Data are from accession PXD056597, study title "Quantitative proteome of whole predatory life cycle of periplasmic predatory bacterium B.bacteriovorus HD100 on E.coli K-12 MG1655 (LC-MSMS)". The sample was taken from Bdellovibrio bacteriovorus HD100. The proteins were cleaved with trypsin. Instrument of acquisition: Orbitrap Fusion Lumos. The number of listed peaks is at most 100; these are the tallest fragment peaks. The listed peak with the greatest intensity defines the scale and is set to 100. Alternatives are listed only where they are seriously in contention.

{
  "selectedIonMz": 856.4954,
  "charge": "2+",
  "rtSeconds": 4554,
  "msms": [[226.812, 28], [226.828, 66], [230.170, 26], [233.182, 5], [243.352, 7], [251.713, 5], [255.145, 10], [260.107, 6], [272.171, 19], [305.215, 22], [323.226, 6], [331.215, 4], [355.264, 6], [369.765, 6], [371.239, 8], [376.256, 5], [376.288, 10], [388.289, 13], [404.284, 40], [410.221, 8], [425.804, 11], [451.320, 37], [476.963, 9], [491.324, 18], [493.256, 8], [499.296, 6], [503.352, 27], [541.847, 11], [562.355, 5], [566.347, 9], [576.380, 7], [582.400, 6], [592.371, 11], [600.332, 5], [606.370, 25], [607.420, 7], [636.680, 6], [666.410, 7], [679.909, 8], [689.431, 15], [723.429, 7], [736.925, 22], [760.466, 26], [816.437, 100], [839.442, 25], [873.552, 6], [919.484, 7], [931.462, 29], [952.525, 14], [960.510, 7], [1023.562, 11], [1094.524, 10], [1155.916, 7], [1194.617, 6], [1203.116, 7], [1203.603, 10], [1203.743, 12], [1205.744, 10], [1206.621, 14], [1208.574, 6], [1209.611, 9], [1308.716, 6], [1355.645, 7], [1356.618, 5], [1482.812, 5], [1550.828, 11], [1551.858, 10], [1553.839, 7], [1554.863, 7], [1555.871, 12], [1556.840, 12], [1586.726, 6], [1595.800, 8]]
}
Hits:
1. [TMTpro]-VVWAIGSEDK[TMTpro]: 0.99
Monoisotopic mass: 1710.9802 Da | Precursor error: -2.3 ppm | Share of listed intensity explained: 25% | Bonds covered: 7 of 9 | Protein match: RNA methyltransferase, TrmH family, group (Bd2995, Q6MIZ9) | Location: 237-246 | Neutral mass: 1710.976 Da
Marked peaks: 305.215 (intact tag) | 376.288 (a1) | 404.284 (b1) | 451.320 (y1) | 503.352 (b2) | 566.347 (y2) | 689.431 (b3) | 760.466 (b4) | 839.442 (y5) | 873.552 (b5) | 952.525 (y6) | 1023.562 (y7) | 1308.716 (y9)